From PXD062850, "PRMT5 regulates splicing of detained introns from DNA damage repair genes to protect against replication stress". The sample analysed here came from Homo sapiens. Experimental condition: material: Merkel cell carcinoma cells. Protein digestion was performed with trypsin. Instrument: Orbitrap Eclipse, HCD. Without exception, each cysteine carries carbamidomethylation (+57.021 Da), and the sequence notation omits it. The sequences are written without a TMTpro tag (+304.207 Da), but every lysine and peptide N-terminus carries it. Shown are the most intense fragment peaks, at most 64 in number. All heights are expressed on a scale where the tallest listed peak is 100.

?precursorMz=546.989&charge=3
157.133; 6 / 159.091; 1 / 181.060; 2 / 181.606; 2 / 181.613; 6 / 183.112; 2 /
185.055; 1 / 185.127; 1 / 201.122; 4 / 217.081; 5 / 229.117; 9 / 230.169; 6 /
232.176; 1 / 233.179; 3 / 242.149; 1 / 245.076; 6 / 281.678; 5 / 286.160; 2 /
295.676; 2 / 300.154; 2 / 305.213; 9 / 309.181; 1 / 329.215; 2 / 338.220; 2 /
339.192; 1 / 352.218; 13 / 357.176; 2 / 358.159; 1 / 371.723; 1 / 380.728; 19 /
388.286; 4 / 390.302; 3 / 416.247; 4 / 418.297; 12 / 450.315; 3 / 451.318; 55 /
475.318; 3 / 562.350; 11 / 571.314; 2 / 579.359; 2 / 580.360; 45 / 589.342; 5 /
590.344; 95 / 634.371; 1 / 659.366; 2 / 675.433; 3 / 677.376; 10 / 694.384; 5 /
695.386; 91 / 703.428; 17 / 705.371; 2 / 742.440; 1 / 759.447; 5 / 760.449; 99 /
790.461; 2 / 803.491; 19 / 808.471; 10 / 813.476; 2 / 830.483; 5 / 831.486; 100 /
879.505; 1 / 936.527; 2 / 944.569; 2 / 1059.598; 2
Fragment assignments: 451.32 -> y1+ +K, 580.36 -> y2+ +E, 695.39 -> y3+ +D, 808.47 -> y4+ +I, 879.51 -> y5+ +A, 936.53 -> y6+ +G, 418.30 -> b1+ +L, 475.32 -> b2+ +G, 590.34 -> b3+ +D, 703.43 -> b4+ +L, 760.45 -> b5+ +G, 831.49 -> b6+ +A, 944.57 -> b7+ +I, 1059.60 -> b8+ +D, 281.68 -> y2-H2O++, 677.38 -> y3-H2O+, 339.19 -> y3-H2O++, 790.46 -> y4-H2O+, 742.44 -> b5-H2O+, 813.48 -> b6-H2O+, 390.30 -> a1+, 562.35 -> a3+, 675.43 -> a4+, 803.49 -> a6+, 157.13 -> AI-CO internal, 185.13 -> AI internal, 201.12 -> DL-CO internal, 217.08 -> DE-CO internal, 229.12 -> DL internal, 242.15 -> LGA internal, 245.08 -> DE internal, 300.15 -> AID internal, 357.18 -> DLGA internal, 358.16 -> IDE internal, 305.21 -> intact tag
ID: LGDLGAIDEK
P(correct): 99%
Lower-ranked matches: none
Elemental formula: C60[13C]14H125N13[15N]4O23 | Monoisotopic mass: 1637.9485 Da | Matched intensity: 86% | Bonds covered: 9 of 9 | Protein: Structural maintenance of chromosomes protein 4 (SMC4, Q9NTJ3) | Observed mass: 1637.945 Da | Residues whose order the peaks leave open: none